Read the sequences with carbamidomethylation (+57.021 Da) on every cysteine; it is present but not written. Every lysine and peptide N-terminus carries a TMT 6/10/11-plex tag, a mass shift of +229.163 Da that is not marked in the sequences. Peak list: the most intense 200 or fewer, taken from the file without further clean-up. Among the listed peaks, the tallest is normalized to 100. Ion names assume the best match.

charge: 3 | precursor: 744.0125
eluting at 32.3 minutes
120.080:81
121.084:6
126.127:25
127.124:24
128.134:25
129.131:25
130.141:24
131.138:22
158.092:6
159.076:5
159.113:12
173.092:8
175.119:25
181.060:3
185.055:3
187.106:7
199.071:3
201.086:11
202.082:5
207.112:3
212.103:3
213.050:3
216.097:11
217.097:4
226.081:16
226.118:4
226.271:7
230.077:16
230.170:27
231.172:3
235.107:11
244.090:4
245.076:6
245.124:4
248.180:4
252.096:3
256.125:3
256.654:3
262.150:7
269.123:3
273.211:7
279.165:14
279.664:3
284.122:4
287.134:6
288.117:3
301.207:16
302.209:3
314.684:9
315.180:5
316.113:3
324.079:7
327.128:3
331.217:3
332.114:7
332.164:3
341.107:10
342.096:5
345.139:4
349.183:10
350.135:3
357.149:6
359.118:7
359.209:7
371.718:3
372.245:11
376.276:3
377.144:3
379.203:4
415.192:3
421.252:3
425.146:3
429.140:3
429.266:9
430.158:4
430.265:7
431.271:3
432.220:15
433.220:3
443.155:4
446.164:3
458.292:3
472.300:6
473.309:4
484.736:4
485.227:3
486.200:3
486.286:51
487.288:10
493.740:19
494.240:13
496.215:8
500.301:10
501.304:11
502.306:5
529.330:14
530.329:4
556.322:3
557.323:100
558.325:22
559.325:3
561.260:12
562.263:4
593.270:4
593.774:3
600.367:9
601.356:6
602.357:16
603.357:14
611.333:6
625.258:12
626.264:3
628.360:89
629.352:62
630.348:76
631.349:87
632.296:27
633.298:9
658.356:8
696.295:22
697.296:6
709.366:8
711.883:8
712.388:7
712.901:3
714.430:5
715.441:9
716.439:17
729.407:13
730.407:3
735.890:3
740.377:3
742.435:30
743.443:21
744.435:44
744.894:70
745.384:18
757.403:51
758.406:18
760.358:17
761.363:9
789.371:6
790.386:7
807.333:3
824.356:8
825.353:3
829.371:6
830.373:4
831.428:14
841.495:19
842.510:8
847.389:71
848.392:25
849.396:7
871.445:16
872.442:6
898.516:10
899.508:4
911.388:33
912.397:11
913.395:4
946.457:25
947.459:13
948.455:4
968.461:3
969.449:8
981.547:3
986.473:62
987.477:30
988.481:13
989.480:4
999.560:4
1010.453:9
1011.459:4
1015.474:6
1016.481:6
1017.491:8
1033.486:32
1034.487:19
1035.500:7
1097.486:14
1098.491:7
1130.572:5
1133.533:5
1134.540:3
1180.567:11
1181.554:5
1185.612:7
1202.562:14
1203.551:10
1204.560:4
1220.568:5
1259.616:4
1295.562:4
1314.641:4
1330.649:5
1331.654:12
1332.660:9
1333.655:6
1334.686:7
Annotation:
175.12	y1 +R
262.15	y2 +S
349.18	y3 +S
496.22	y4 +M[Oxidation]
625.26	y5 +E
696.30	y6 +A
824.36	y7 +Q
911.39	y8 +S
1010.45	y9 +V
1097.49	y10 +S
301.21	b1 +A
372.25	b2 +A
486.29	b3 +N
557.32	b4 +A
628.36	b5 +A
757.40	b6 +E
871.45	b7 +N
986.47	b8 +D
1133.53	b9 +F
1220.57	b10 +S
158.09	y1-NH3
245.12	y2-NH3
432.22	y4-CH4SO
561.26	y5-CH4SO
632.30	y6-CH4SO
760.36	y7-CH4SO
807.33	y7-NH3
847.39	y8-CH4SO
946.46	y9-CH4SO
1033.49	y10-CH4SO
611.33	b5-NH3
740.38	b6-NH3
968.46	b8-H2O
969.45	b8-NH3
1202.56	b10-H2O
273.21	a1
458.29	a3
529.33	a4
600.37	a5
729.41	a6
159.11	internal SV-CO
173.09	internal AE-CO
187.11	internal SV
201.09	internal AE
202.08	internal ND-CO
207.11	internal FS-CO
216.10	internal SQ
217.10	internal FS-H2O
226.08	internal EN-H2O
230.08	internal ND
235.11	internal FS
244.09	internal EN
269.12	internal SQA-H2O
287.13	internal SQA
341.11	internal END-H2O
350.14	internal DFS
359.12	internal END
377.14	internal NDF
430.16	internal AEND
120.08	imm. F
230.17	whole tag
126.13	tag reporter
127.12	tag reporter
128.13	tag reporter
129.13	tag reporter
130.14	tag reporter
131.14	tag reporter
121.08	imm. F iso1
231.17	whole tag iso1
302.21	b1 iso1
433.22	y4-CH4SO iso1
487.29	b3 iso1
530.33	a4 iso1
558.33	b4 iso1
559.33	b4 iso2
562.26	y5-CH4SO iso1
626.26	y5 iso1
633.30	y6-CH4SO iso1
697.30	y6 iso1
730.41	a6 iso1
758.41	b6 iso1
761.36	y7-CH4SO iso1
825.35	y7 iso1
848.39	y8-CH4SO iso1
849.40	y8-CH4SO iso2
872.44	b7 iso1
912.40	y8 iso1
913.40	y8 iso2
947.46	y9-CH4SO iso1
948.46	y9-CH4SO iso2
987.48	b8 iso1
988.48	b8 iso2
989.48	b8 iso3
1011.46	y9 iso1
1034.49	y10-CH4SO iso1
1098.49	y10 iso1
1134.54	b9 iso1
Match: AANAAENDFSVSQAEM[Oxidation]SSR, 99%
Modifications: oxidation on M16; Molecular formula: C87[13C]4H145N26[15N]O36S; Error: -0.6 ppm; Intensity explained: 60%; Cleavages seen: 18 of 18; Protein: ATP-binding cassette sub-family F member 1 (ABCF1, Q8NE71); Residues: 276-294; Taxon: Homo sapiens; Precursor neutral mass: 2229.016 Da

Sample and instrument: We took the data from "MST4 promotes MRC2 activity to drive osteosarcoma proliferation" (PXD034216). The sample under study is from Homo sapiens. Conditions of this sample: strain: SaOS-2; material: osteosarcoma cells; tmt mix: MST4 overexpression and empty vector control, three replicates each. Enzyme used for proteolysis: trypsin. Mass spectrometer Orbitrap Fusion, fragmentation HCD.